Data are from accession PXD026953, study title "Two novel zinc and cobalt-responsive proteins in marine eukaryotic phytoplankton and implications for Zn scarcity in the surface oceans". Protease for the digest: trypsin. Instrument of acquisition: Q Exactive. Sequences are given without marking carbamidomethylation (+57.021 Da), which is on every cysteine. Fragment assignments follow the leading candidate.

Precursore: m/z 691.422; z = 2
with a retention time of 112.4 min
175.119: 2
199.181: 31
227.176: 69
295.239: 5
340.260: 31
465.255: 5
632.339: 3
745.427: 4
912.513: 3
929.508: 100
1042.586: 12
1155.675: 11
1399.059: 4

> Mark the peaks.
175.119 = y1, 199.181 = a2, 227.176 = b2, 340.260 = b3, 465.255 = y8 2+, 632.339 = y5, 745.427 = y6, 929.508 = y8, 1042.586 = y9, 1155.675 = y10

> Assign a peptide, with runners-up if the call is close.
ILLLPSLQEISR (99%)

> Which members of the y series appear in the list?
y1, y5, y6, y8, y9 and y10.

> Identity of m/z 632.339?
m/z 632.339: y5, the last 5 residues (QEISR), charge 1+.

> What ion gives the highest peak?
The signal at m/z 929.508 corresponds to y8, namely the last 8 residues (PSLQEISR), charge 1+.